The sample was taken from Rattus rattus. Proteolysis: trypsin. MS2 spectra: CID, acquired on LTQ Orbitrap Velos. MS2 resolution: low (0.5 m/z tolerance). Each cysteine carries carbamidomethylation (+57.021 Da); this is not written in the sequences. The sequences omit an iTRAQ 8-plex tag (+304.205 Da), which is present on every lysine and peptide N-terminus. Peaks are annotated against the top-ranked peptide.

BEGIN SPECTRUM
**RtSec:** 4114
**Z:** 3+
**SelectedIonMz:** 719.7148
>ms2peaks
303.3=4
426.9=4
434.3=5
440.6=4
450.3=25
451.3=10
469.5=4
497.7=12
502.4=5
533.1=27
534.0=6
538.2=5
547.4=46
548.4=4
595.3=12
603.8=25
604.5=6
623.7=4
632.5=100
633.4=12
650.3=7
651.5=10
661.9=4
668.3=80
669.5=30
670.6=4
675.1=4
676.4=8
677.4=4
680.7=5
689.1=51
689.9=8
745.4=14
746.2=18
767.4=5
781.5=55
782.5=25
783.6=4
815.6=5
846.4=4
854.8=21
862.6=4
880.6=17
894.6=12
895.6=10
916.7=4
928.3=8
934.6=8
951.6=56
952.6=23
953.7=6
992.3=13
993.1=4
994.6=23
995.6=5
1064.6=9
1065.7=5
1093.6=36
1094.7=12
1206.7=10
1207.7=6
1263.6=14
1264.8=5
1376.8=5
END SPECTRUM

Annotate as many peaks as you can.
y2 303.3, y3 450.3, y4 668.3, y5 781.5, y6 894.6, y7 951.6, y8 1064.6, y8^2+ 533.1, b1 434.3, b4 767.4, b5 880.6, b7 994.6, b8 1093.6, b8^2+ 547.4, b9 1206.7, b9^2+ 603.8, b10 1263.6, b10^2+ 632.5, b11 1376.8, b11^2+ 689.1, b12^2+ 745.4, b13^2+ 854.8, b15^2+ 992.3, y4-18 650.3, y7-17 934.6, y3 iso1 451.3, y4 iso1 669.5, y5 iso1 782.5, y7 iso1 952.6, b7 iso1 995.6, y8 iso1 1065.7, b8 iso1 1094.7, b9 iso1 1207.7, b10 iso1 1264.8

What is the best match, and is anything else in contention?
1. EEM[Oxidation]GIGGVLGLLW[Dioxidation]FQR, probable

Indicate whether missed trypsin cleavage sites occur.
The peptide contains none.

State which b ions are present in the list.
b1, b4, b5, b7, b8, b9, b10, b11, b12, b13 and b15.

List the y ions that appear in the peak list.
y2, y3, y4, y5, y6, y7 and y8.